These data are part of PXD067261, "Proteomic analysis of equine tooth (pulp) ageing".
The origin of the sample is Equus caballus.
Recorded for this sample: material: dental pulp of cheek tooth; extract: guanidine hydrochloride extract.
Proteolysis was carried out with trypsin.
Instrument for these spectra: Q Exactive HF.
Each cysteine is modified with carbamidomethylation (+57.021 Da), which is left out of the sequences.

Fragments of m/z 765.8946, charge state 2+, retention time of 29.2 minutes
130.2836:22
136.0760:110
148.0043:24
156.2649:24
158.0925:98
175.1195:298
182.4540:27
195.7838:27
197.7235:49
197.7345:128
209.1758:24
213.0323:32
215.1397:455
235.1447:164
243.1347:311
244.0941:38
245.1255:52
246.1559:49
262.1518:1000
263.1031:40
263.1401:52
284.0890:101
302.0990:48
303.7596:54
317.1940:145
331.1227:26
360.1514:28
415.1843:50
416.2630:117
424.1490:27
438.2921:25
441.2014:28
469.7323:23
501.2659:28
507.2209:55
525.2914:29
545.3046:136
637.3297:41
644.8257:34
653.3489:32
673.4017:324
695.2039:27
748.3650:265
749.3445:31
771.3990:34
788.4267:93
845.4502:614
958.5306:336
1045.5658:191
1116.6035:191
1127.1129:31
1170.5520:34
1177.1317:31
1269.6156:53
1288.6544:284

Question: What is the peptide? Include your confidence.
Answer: LEGDASLGDKEVAAR (confidence 99%)

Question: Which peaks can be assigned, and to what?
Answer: 158.0925 is y1-NH3, 175.1195 is y1, 215.1397 is a2, 243.1347 is b2, 244.0941 is internal GDA, 246.1559 is y2, 284.0890 is internal EGD-H2O, 302.0990 is internal EGD, 317.1940 is y3, 331.1227 is internal GDAS, 415.1843 is b4, 416.2630 is y4, 545.3046 is y5, 644.8257 is y13 2+, 673.4017 is y6, 771.3990 is y7-NH3, 788.4267 is y7, 845.4502 is y8, 958.5306 is y9, 1045.5658 is y10, 1116.6035 is y11, 1288.6544 is y13

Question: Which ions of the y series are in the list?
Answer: y1, y2, y3, y4, y5, y6, y7, y8, y9, y10, y11 and y13.